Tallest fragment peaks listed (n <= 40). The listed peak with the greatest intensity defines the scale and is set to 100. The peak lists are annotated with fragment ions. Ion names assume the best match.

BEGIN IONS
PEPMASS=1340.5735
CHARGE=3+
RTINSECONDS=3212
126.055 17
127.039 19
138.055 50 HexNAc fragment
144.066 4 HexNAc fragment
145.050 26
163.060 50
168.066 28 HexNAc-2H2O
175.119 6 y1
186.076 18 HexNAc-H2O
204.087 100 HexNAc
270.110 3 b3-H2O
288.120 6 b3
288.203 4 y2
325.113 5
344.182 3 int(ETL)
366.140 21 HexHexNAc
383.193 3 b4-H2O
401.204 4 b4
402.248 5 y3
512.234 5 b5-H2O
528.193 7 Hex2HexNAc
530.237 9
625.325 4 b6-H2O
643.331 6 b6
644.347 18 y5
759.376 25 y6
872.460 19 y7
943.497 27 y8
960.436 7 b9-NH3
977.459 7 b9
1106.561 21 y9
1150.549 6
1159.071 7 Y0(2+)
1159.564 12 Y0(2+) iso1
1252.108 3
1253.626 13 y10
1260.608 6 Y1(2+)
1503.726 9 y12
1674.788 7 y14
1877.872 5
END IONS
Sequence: GETLEIGN[+1702.5813]YSFYALDNQNLR
Posterior probability: 90%
PTMs: an N-glycan of composition HexNAc2Hex8 on N8
Formula: C166H259N29O85
Calculated mass: 4018.6836 Da
Precursor error: +3.8 ppm
Backbone bonds with an ion: 14 of 19
From protein: Insulin receptor (INSR, P06213)
Residues: 417-436
Protein's organism: Homo sapiens

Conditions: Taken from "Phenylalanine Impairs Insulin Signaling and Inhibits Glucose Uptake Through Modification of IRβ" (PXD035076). The sample originates from Homo sapiens. The study asks whether phenylalanine impairs insulin signalling by modifying the insulin receptor. FLAG-tagged insulin receptor was expressed in HepG2 cells grown without or with methyl-phenylalanine, immunoprecipitated and analysed by LC-MS/MS to detect phenylalanylation of lysine 1057/1079 of the receptor beta chain. Sample details: strain: HepG2; material: cells; genotype: ectopic expression of FLAG-tagged insulin receptor; extract: anti-FLAG immunoprecipitation of insulin receptor, on-bead trypsin digest. Proteins were subjected to digestion with trypsin. These are HCD spectra acquired on Orbitrap Fusion Lumos.